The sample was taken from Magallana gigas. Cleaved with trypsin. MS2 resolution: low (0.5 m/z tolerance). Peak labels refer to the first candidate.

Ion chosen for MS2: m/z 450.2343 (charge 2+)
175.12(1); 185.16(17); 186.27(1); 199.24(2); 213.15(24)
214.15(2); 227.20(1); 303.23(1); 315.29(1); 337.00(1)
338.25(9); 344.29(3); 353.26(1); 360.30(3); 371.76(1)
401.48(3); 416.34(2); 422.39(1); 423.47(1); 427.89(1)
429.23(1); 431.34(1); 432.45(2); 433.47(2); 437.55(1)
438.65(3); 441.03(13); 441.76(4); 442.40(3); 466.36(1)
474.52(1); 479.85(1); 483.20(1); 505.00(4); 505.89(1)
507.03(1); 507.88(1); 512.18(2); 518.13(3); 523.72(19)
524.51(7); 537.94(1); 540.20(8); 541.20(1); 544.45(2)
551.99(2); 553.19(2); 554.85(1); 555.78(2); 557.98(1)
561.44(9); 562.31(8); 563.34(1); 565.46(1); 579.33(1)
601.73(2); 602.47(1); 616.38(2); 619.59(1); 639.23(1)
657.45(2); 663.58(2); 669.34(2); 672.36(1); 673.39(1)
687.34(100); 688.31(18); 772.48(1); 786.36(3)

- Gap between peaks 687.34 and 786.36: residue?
  A gap of 99.02 fits valine (V), residue mass 99.07.

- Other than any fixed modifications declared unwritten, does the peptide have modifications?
  No, nothing to report.

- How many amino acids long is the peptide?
  7 residues in total.

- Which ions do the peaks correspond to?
  338.25	y2+
540.20	y4+
687.34	y5+
344.29	y5++
786.36	y6+
213.15	b2+
360.30	b3+
562.31	b5+
185.16	a2+
441.03	precursor-H2O++
541.20	y4+ M+1
563.34	b5+ M+1
688.31	y5+ M+1

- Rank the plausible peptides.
  IVFSDYR
Assignment confidence: 98%

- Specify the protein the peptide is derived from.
  Golgi apparatus protein 1 (A0A8W8K097), residues 207 to 213; number of other genes with the same peptide: 2.

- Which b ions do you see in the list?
  b2, b3 and b5.

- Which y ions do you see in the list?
  y2, y4, y5 and y6.

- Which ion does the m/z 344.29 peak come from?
  mz=344.29; ion=y5++; description=the last 5 residues (FSDYR), charge 2+